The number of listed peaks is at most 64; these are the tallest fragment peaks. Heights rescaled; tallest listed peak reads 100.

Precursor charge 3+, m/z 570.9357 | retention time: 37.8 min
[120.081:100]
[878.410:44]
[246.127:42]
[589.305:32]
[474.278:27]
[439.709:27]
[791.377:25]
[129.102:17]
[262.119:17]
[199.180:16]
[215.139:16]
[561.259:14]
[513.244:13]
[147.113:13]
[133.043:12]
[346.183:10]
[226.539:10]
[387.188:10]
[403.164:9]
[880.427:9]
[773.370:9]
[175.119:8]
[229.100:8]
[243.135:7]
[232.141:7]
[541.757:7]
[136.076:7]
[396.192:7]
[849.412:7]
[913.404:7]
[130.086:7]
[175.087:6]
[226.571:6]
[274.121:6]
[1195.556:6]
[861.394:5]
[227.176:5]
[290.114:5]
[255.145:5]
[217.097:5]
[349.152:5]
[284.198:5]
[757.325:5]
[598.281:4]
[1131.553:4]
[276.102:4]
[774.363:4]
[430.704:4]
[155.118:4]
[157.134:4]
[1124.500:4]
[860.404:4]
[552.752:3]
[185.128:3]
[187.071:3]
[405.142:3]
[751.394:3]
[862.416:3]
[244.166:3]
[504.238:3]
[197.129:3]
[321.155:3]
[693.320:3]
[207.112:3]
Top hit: C(cam)LEIADEEDM(ox)KTIK
Confidence in the match: 0.99
Elemental formula: C70H119N17O28S2
Calculated mass: 1709.7852 Da
Error: +0.0 ppm
Intensity explained: 20%
Bond coverage: 7 of 13
Protein match: HD superfamily phosphohydrolase (Ferpe_1463, H9UDD9)
Protein positions: 393-406
Peak assignments:
ion	m/z
y1-18	129.102
y1-17	130.086
a1	133.043
y1	147.113
a2	246.127
b2	274.121
b3	403.164
y10^2	598.281
y6	751.394
y7	880.427
y9	1124.500
y10-64	1131.553
y10	1195.556

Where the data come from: organism=Fervidobacterium pennivorans DSM 9078. Experimental condition: strain: DSM 9078; genome: CP003260. Protein digestion was performed with trypsin. Instrument | Orbitrap Exploris 480.